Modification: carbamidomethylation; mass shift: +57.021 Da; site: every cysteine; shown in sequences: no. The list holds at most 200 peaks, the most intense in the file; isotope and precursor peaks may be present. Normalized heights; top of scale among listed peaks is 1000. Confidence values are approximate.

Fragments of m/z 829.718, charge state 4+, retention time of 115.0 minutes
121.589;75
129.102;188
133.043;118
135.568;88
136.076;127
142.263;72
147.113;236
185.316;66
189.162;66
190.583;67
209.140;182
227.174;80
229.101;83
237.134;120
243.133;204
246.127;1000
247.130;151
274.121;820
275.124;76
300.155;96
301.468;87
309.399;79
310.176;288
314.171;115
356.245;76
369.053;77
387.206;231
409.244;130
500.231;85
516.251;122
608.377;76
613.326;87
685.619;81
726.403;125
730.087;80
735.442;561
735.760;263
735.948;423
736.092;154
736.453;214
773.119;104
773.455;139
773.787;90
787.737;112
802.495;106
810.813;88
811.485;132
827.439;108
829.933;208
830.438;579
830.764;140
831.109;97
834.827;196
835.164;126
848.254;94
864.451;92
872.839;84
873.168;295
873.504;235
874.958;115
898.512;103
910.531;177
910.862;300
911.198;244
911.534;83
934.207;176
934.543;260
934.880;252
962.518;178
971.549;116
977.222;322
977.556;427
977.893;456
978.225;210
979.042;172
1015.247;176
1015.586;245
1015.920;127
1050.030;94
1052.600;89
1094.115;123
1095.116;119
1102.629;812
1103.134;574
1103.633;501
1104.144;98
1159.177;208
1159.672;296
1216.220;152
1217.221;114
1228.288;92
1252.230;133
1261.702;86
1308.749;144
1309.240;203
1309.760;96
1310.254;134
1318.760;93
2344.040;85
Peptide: CLIEALDAILPPARPTDKPLRLPLQDVYK (prob. 90%)
Elemental formula: C151H251N39O42S
Monoisotopic mass: 3314.8425 Da
Matched intensity: 63%
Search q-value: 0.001
Precursor neutral mass: 3314.843 Da
Labelled peaks: 129.102 y1-H2O, 133.043 a1, 136.076 imm(Y), 147.113 y1, 227.174 internal LI, 243.133 internal IE, 246.127 a2, 247.130 a2 isotope, 274.121 b2, 275.124 b2 isotope, 300.155 internal ALD, 310.176 y2, 314.171 internal IEA, 387.206 b3, 409.244 y3, 516.251 b4, 735.442 y12++, 735.948 y12++ isotope, 736.453 y12++ 2nd isotope, 773.119 y20+++, 773.455 y20+++ isotope, 773.787 y20+++ 2nd isotope, 810.813 y21+++, 872.839 y23+++, 910.531 y24+++, 910.862 y24+++ isotope, 911.198 y24+++ 2nd isotope, 911.534 y24+++ 3rd isotope, 934.207 y25+++, 934.543 y25+++ isotope, 934.880 y25+++ 2nd isotope, 977.222 y26+++, 977.556 y26+++ isotope, 977.893 y26+++ 2nd isotope, 978.225 y26+++ 3rd isotope, 979.042 b18-H2O++, 1094.115 y19-NH3++, 1102.629 y19++, 1103.134 y19++ isotope, 1103.633 y19++ 2nd isotope, 1104.144 y19++ 3rd isotope, 1159.177 y20++, 1159.672 y20++ isotope, 1308.749 y23++, 1309.240 y23++ isotope

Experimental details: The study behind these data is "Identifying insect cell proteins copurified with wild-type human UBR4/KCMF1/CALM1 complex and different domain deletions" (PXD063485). This one is from Trichoplusia ni. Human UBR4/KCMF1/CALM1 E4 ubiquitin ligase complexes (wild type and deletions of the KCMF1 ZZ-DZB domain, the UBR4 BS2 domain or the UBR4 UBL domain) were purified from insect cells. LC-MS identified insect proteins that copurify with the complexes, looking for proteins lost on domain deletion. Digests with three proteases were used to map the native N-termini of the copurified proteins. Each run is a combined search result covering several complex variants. The sample: strain: High Five cells; material: purified recombinant human UBR4/KCMF1/CALM1 complex with copurified insect proteins; extract: HisTrap affinity and size-exclusion purification. The protease here was trypsin. Acquisition details: instrument Orbitrap Exploris 480, fragmentation HCD.